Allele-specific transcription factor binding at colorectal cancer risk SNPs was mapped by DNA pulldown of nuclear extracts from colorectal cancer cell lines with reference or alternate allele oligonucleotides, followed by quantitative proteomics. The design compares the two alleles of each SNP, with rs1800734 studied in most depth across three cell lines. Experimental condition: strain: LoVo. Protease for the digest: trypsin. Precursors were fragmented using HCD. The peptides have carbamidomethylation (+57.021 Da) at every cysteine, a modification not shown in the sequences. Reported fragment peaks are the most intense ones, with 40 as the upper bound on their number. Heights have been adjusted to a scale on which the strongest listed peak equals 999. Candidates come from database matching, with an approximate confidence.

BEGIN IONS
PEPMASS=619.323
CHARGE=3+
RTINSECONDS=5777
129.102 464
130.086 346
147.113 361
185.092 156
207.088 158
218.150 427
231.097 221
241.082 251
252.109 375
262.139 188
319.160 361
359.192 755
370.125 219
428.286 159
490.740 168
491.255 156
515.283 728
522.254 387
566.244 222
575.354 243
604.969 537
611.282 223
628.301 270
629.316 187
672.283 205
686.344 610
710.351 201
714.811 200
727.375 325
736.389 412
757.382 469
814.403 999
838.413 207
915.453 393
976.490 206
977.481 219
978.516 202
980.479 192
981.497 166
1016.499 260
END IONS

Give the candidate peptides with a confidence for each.
(+43.01)-AAQKADVLTTGAGNPVGDK (prob. 0.99)

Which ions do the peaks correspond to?
129.102 [y1-H2O] | 130.086 [y1-NH3] | 147.113 [y1] | 262.139 [y2] | 319.160 [y3] | 515.283 [y5] | 611.282 [b6-NH3] | 628.301 [b6] | 629.316 [y6] | 686.344 [y7] | 710.351 [b7-NH3] | 727.375 [b7] | 757.382 [y8] | 814.403 [y9] | 915.453 [y10] | 1016.499 [y11]

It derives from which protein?
Catalase (CAT, P04040), residues 20 to 38.

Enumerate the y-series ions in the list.
y1, y2, y3, y5, y6, y7, y8, y9, y10 and y11.